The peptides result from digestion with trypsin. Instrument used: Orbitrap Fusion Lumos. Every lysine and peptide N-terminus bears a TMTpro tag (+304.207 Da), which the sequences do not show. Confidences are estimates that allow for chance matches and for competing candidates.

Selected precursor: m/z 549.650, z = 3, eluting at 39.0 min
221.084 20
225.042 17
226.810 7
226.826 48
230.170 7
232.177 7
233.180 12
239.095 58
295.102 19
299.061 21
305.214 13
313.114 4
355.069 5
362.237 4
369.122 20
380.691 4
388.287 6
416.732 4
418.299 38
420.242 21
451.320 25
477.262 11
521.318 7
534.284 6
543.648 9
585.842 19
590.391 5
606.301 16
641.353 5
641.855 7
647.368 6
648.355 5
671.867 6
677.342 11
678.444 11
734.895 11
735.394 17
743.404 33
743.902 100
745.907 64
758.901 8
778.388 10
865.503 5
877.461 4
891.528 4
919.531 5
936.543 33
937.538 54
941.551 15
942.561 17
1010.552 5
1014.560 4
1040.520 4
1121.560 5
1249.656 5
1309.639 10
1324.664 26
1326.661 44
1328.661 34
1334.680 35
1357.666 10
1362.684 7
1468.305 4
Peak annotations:
mz,ion
521.318,y6++
585.842,y7++
362.237,b1+
477.262,b2+
606.301,b3+
677.342,b4+
778.388,b5+
877.461,b6+
1040.520,b7+
590.391,y2-NH3+
543.648,parent-H2O+++
305.214,cleaved tag
Call: GDEATVYKR (90%)
Theoretical neutral mass: 1645.9285 Da; Explained intensity: 11%; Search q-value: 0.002; Measured neutral mass: 1645.928 Da